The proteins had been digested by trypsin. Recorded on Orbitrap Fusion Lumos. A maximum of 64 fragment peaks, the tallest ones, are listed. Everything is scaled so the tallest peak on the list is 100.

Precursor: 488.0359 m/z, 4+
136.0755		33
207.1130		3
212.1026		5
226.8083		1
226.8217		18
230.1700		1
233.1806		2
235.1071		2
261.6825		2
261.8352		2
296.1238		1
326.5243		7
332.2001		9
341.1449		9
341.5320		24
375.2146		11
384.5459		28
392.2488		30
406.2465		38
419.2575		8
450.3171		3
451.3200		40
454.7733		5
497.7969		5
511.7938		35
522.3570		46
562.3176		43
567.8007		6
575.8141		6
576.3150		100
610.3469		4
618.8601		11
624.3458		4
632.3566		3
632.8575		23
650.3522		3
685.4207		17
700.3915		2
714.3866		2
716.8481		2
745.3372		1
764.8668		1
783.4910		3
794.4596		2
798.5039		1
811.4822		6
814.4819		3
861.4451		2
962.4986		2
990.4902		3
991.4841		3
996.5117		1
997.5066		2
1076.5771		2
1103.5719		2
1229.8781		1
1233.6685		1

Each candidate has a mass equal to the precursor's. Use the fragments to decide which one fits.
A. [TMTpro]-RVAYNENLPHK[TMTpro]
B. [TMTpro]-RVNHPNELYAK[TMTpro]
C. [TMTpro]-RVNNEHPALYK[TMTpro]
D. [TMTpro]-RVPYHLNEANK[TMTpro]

B.

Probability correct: 0.99
Fragment assignments: 451.32 [y1]; 522.36 [y2]; 261.68 [y2^2]; 685.42 [y3]; 798.50 [y4]; 811.48 [b4]; 406.25 [b4^2]; 454.77 [b5^2]; 511.79 [b6^2]; 341.53 [b6^3]; 576.32 [b7^2]; 384.55 [b7^3]; 632.86 [b8^2]; 714.39 [b9^2]; 794.46 [b4-NH3]; 567.80 [b7-NH3^2]; 624.35 [b8-NH3^2]; 783.49 [a4]; 207.11 [int YA-CO]; 212.10 [int PN]; 235.11 [int YA]; 341.14 [int PNE]; 136.08 [immonium Y]